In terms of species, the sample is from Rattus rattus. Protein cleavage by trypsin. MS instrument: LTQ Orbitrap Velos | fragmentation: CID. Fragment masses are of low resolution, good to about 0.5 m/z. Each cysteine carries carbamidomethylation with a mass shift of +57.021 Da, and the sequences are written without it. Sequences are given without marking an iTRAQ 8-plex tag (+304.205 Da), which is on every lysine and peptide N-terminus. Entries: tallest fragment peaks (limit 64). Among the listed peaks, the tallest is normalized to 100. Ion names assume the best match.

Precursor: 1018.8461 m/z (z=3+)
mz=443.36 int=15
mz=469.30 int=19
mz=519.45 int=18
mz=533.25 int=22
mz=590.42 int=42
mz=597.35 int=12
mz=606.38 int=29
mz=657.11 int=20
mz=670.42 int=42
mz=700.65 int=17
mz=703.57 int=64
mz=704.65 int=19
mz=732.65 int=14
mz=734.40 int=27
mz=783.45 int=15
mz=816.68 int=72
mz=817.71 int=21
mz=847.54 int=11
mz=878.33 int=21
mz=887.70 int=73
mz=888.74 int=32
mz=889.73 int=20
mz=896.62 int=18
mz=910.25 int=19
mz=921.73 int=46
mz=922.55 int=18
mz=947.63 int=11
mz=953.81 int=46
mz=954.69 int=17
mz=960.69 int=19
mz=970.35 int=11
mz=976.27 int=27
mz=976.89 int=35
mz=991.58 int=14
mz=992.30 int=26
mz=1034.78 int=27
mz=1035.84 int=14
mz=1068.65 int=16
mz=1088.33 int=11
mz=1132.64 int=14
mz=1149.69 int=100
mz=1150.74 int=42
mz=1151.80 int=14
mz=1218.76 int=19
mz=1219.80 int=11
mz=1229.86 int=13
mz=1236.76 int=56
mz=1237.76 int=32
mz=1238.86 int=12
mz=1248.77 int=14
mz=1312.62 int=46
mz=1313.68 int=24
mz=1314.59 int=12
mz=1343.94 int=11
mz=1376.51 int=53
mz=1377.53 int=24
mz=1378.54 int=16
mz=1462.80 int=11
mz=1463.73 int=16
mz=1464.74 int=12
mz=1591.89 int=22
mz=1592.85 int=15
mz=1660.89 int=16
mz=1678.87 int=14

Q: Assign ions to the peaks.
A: y4 (597.35); y5 +H (734.40); y6 +L (847.54); y9 +GDL (1132.64); y12 +SPF (1463.73); y12++ (732.65); y15++ +PEE (910.25); y16++ +S (953.81); b2 +TL (519.45); b3 +A (590.42); b4 +L (703.57); b5 +L (816.68); b6 +A (887.70); b7 +F (1034.78); b8 +D (1149.69); b9 +S (1236.76); b11 +PE (1462.80); b12 +E (1591.89); b13 +S (1678.87); b20++ (1229.86); b9-H2O (1218.76); b13-H2O (1660.89); b22++ or y11 (1376.51); b4 isotope (704.65); b5 isotope (817.71); b7 isotope (1035.84); b8 isotope (1150.74); b9-H2O isotope (1219.80); b9 isotope (1237.76); y12 isotope (1464.74)

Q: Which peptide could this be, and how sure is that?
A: TLALLAFDSPEESPFGDLLHM(+15.99)M(+15.99)QR
Probability: 99%